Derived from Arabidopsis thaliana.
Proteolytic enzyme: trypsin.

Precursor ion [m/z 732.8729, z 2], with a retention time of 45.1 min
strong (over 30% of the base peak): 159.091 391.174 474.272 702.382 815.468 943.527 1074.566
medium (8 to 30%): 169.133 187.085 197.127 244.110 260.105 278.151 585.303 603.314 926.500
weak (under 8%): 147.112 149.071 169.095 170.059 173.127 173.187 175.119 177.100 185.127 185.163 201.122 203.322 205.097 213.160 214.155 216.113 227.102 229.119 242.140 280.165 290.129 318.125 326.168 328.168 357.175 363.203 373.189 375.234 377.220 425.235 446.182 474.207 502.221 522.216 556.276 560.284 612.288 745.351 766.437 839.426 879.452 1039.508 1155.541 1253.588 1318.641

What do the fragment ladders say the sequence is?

With m/z 732.8729 and charge 2+, the precursor has a neutral mass of 1463.731 Da.

Beginning at water plus a proton (19.018), read the y ions from the C-terminus:
y1 147.112: +128.094 = K
y2 278.151: +131.039 = M
y3 377.220: +99.069 = V
y4 474.272: +97.052 = P
y5 603.314: +129.042 = E
y6 702.382: +99.068 = V
y7 815.468: +113.086 = L/I
y8 943.527: +128.059 = Q
y9 1074.566: +131.039 = M
Delta mass, final y ion to intact peptide (MH+): 390.17 = an open gap

b-ion series, N-terminus onward, starting at 1.007 (a proton):
b2 205.097: +204.090 = a gap that may be F + G (this step gives no order)
b3 391.174: +186.077 = W
b4 522.216: +131.042 = M
b? 1318.641: +796.425 = an open gap
From: last b ion; to: whole peptide (MH+ - H2O); difference: 128.09 = K

These steps get as far as [gap 204.090]WMQLVEPVMK, leaving the gaps open. Leu and Ile weigh the same, so both are written L.

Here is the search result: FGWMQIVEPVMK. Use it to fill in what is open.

204.090 Da is FG, whose residues add up to 204.090.
Whole peptide: calculated 1463.731 Da, measured 1463.731.

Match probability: 0.99
Explained peaks: 159.091 = Imm-W | 474.272 = y4 | 391.174 = b3 | 702.382 = y6 | 815.468 = y7 | 1074.566 = y9 | 943.527 = y8 | 926.500 = y8-NH3 | 603.314 = y5 | 278.151 = y2 | 585.303 = y5-H2O | 197.127 = internal-PV | 187.085 = b2-H2O | 260.105 = internal-MQ | 169.133 = internal-PV-CO | 147.112 = y1 | 290.129 = internal-WM-CO | 522.216 = b4 | 328.168 = internal-PVM | 185.163 = internal-IV-CO | 373.189 = internal-MQI | 205.097 = b2 | 201.122 = internal-VE-CO | 446.182 = internal-WMQ | 1318.641 = b11 | 425.235 = internal-VEPV | 377.220 = y3 | 318.125 = internal-WM | 229.119 = internal-VE | 213.160 = internal-IV | 745.351 = b6-H2O | 326.168 = internal-VEP | 227.102 = internal-EP | 177.100 = a2